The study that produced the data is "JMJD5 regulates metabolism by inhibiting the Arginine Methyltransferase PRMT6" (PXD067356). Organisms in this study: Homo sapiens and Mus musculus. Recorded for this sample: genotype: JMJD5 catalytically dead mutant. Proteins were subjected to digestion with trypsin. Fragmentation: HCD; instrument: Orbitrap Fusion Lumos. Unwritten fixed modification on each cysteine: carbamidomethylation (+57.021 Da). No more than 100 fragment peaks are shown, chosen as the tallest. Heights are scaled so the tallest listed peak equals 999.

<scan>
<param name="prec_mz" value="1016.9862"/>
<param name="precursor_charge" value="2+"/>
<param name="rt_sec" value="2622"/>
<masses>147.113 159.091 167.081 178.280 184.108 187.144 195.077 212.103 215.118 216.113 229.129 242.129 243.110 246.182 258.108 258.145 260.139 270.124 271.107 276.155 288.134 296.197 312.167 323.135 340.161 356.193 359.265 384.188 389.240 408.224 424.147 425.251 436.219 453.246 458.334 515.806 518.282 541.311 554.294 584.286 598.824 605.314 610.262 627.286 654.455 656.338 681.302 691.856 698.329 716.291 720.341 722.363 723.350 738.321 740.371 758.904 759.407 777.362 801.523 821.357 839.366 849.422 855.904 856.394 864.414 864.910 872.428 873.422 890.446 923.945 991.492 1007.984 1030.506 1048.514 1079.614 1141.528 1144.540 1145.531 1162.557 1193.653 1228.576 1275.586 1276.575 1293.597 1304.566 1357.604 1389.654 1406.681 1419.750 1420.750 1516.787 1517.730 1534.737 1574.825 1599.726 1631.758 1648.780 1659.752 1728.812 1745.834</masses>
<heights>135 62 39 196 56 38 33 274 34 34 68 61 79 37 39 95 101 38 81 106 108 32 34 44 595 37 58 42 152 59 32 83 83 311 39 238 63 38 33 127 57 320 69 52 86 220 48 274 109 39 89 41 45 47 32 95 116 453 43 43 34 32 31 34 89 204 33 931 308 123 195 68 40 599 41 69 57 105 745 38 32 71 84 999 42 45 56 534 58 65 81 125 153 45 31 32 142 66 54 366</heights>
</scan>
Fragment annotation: [(147.113, "y1"), (276.155, "y2"), (389.240, "y3"), (518.282, "y4"), (605.314, "y5"), (720.341, "y6"), (777.362, "y7"), (890.446, "y8"), (991.492, "y9"), (1048.514, "y10"), (1162.557, "y11"), (1293.597, "y12"), (1406.681, "y13"), (1534.737, "y14"), (1648.780, "y15"), (1745.834, "y16"), (873.422, "y16²⁺"), (923.945, "y17²⁺"), (288.134, "b2"), (627.286, "b5"), (740.371, "b6"), (258.145, "y2-H2O"), (872.428, "y8-H2O"), (1030.506, "y10-H2O"), (1144.540, "y11-H2O"), (1145.531, "y11-NH3"), (1275.586, "y12-H2O"), (1276.575, "y12-NH3"), (1389.654, "y13-NH3"), (1631.758, "y15-NH3"), (1728.812, "y16-NH3"), (864.414, "y16-H2O²⁺"), (864.910, "y16-NH3²⁺"), (270.124, "b2-H2O"), (610.262, "b5-NH3"), (722.363, "b6-H2O"), (723.350, "b6-NH3"), (260.139, "a2"), (1007.984, "p-H2O²⁺"), (184.108, "int(PN-CO)"), (212.103, "int(PN)"), (243.110, "int(NQ)"), (340.161, "int(PNQ)"), (356.193, "int(NQL)"), (453.246, "int(PNQL)"), (584.286, "int(PNQLM)"), (698.329, "int(PNQLMN)"), (159.091, "W immonium")]
Proposed sequence: WTPNQLMNGTLGDSELEK - almost certain
PTMs: none; Bonds covered: 17 of 17; Residues the ladder does not order: none